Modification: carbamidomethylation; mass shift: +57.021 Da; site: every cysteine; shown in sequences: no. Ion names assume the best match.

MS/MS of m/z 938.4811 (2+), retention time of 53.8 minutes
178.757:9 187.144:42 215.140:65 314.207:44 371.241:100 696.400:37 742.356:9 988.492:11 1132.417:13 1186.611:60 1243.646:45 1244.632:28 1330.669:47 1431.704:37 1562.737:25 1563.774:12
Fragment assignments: y_3+ = 371.241 | y_6+ = 696.400 | y_8+ = 988.492 | y_10+ = 1186.611 | y_11+ = 1243.646 | y_12+ = 1330.669 | y_13+ = 1431.704 | y_14+ = 1562.737 | b_2+ = 215.140 | b_3+ = 314.207 | a_2+ = 187.144
Likeliest peptide: TIVMTSGPTYEPIDPVR
Certainty: very strong
Modifications: none
Molecular formula: C83H134N20O27S
Mass error: +1.5 ppm
Share of listed intensity explained: 88%
Bonds covered: 9 of 16
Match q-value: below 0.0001
Species: Brucella abortus
Residues the ladder does not order: T1-I2, P8-T9, Y10-E11, P12-D14, P15-R17

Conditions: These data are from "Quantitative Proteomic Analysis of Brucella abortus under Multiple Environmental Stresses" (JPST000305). The sample comes from Brucella abortus. Experimental condition: strain: 104-M; material: cells. The peptides result from digestion with trypsin. MS/MS acquired on Q Exactive.